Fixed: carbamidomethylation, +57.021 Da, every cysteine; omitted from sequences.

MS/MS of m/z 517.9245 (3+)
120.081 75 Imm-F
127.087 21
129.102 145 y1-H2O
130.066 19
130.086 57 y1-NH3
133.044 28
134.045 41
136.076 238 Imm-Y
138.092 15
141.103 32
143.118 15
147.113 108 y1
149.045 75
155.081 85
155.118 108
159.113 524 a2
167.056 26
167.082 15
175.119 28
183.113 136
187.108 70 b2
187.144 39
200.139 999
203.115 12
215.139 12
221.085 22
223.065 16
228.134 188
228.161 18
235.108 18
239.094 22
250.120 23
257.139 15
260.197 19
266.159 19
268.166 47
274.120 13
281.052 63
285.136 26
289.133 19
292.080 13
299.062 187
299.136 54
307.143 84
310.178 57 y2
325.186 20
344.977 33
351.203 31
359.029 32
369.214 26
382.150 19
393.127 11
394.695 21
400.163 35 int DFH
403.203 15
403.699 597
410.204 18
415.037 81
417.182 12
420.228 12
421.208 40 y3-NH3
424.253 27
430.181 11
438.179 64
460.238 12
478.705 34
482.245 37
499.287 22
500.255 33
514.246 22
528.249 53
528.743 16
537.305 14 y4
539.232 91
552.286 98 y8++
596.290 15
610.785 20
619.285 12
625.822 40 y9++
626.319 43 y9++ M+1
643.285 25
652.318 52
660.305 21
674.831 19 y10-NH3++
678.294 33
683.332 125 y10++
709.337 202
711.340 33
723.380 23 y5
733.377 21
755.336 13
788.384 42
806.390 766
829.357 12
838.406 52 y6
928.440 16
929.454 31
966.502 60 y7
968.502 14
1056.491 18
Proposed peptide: SVDFHKDWVQYK [very strong, 99%]
Modifications: none
Formula: C73H102N18O20
Precursor mass error: -0.1 ppm
Intensity explained: 26%
Cleavage: one end was not made by the enzyme
Residues the ladder does not order: S1-V2, V9-Q10

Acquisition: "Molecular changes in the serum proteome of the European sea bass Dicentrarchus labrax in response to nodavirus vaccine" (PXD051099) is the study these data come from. Taxonomy: Dicentrarchus labrax. The sample: material: blood serum. Digestion protease: trypsin. Measured on Orbitrap Exploris 480.